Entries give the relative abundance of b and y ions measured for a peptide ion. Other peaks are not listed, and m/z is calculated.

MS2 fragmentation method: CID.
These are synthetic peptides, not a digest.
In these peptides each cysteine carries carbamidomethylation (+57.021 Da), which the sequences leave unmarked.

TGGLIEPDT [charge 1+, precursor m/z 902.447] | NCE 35
329.182|0.030 b(4),
332.145|0.090 y(3),
442.266|0.120 b(5),
461.188|0.160 y(4),
571.309|1.000 b(6),
574.272|0.030 y(5),
668.361|0.030 b(7),
744.377|0.070 y(7),
783.388|0.130 b(8)

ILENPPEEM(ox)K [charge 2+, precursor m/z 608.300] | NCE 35
227.175|0.220 b(2),
294.148|0.030 y(2),
356.218|0.100 b(3),
373.673|0.180 y(6)^2,
423.191|0.050 y(3),
430.695|0.010 y(7)^2,
470.261|0.380 b(4),
495.216|0.160 y(8)^2,
552.233|0.170 y(4),
567.314|0.060 b(5),
649.286|0.110 y(5),
746.339|1.000 y(6),
793.409|0.030 b(7),
860.382|0.330 y(7),
922.452|0.070 b(8),
989.424|0.280 y(8),
1069.487|0.020 b(9),
1102.509|0.020 y(9)

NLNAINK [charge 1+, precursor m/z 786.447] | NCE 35
228.134|0.090 b(2),
261.156|0.180 y(2),
342.177|0.180 b(3),
374.240|0.250 y(3),
413.214|1.000 b(4),
445.277|0.230 y(4),
526.298|0.490 b(5),
559.320|0.340 y(5),
640.341|0.140 b(6),
672.404|0.120 y(6)

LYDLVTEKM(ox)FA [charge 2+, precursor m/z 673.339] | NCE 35
237.123|0.120 y(2),
277.155|0.050 b(2),
384.159|0.050 y(3),
392.182|0.280 b(3),
477.752|0.020 y(8)^2,
481.763|0.020 b(8)^2,
505.266|0.140 b(4),
512.254|0.290 y(4),
535.265|0.040 y(9)^2,
555.281|0.360 b(9)^2,
604.334|0.400 b(5),
616.797|0.010 y(10)^2,
628.815|0.460 b(10)^2,
641.296|0.590 y(5),
705.382|0.050 b(6),
742.344|1.000 y(6),
834.424|0.100 b(7),
841.412|0.250 y(7),
954.496|0.090 y(8),
962.519|0.110 b(8),
1069.523|0.190 y(9),
1109.555|0.400 b(9)

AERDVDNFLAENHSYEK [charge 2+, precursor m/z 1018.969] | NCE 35
357.188|0.051 b(3),
439.219|0.077 y(3),
472.215|0.205 b(4),
526.251|0.115 y(4),
545.762|0.026 y(9)^2,
566.275|0.026 b(10)^2,
571.283|0.154 b(5),
619.296|0.026 y(10)^2,
630.796|0.026 b(11)^2,
663.310|0.141 y(5),
686.310|1.000 b(6),
733.831|0.038 y(12)^2,
756.347|0.231 b(13)^2,
777.353|0.205 y(6),
783.365|0.051 y(13)^2,
799.863|0.231 b(14)^2,
800.353|0.192 b(7),
840.879|0.090 y(14)^2,
881.395|0.141 b(15)^2,
906.395|0.167 y(7),
945.916|0.487 b(16)^2,
947.422|0.295 b(8),
977.432|0.244 y(8),
983.451|0.308 y(16)^2,
1060.506|0.256 b(9),
1090.516|0.090 y(9),
1131.543|0.205 b(10),
1237.585|0.038 y(10),
1260.585|0.359 b(11),
1351.628|0.667 y(11),
1374.628|0.167 b(12),
1466.655|0.013 y(12),
1511.687|0.141 b(13),
1565.723|0.077 y(13),
1598.719|0.051 b(14),
1761.783|0.013 b(15)

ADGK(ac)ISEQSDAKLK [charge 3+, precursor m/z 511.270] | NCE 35
187.071|0.090 b(2),
230.168|0.030 y(4)^2,
244.093|0.040 b(3),
260.197|0.040 y(2),
307.661|0.010 b(6)^2,
331.198|0.030 y(6)^2,
388.292|0.010 y(3),
395.227|0.070 y(7)^2,
414.198|0.140 b(4),
436.211|0.030 b(8)^2,
459.329|0.070 y(4),
479.727|0.040 b(9)^2,
503.264|0.940 y(9)^2,
527.282|0.060 b(5),
559.806|1.000 y(10)^2,
574.356|0.040 y(5),
614.314|0.030 b(6),
644.859|0.110 y(11)^2,
661.388|0.090 y(6),
673.370|0.990 y(12)^2,
693.349|0.030 b(13)^2,
730.883|0.370 y(13)^2,
743.357|0.010 b(7),
789.446|0.010 y(7),
1005.521|0.010 y(9),
1073.475|0.020 b(10)

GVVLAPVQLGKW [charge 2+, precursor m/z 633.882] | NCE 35
205.097|0.110 y(1),
256.166|0.140 b(3),
333.192|0.070 y(2),
369.250|0.130 b(4),
390.214|0.120 y(3),
414.242|0.020 y(7)^2,
440.287|0.540 b(5),
449.761|0.020 y(8)^2,
503.298|0.130 y(4),
506.303|0.040 y(9)^2,
531.837|0.130 b(11)^2,
537.340|0.030 b(6),
555.837|0.180 y(10)^2,
605.371|0.050 y(11)^2,
636.408|0.010 b(7),
730.425|0.020 y(6),
764.466|0.130 b(8),
827.477|1.000 y(7),
877.551|0.220 b(9),
898.515|0.440 y(8),
934.572|0.140 b(10),
1011.599|0.200 y(9),
1062.667|0.450 b(11),
1110.667|0.030 y(10)

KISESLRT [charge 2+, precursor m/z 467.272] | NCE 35
242.186|0.077 b(2),
276.167|0.033 y(2),
389.251|0.044 y(3),
407.743|0.110 b(7)^2,
458.261|0.428 b(4),
476.283|0.110 y(4),
545.293|0.011 b(5),
605.325|0.077 y(5),
658.377|0.055 b(6),
692.357|1.000 y(6),
805.441|0.549 y(7)

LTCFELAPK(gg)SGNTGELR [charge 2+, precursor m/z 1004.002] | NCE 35
474.267|0.010 y(4),
538.278|0.010 y(9)^2,
575.315|0.020 y(5),
586.805|0.020 y(10)^2,
651.281|0.030 b(5),
689.358|0.010 y(6),
746.379|0.100 y(7),
764.365|0.040 b(6),
816.921|0.170 y(14)^2,
833.411|0.090 y(8),
835.402|0.140 b(7),
896.936|0.100 y(15)^2,
947.460|0.080 y(16)^2,
1075.549|0.020 y(9),
1172.602|1.000 y(10),
1174.593|0.050 b(9),
1243.639|0.290 y(11),
1261.625|0.010 b(10),
1356.723|0.090 y(12),
1485.766|0.030 y(13),
1719.801|0.020 b(15),
1832.885|0.020 b(16)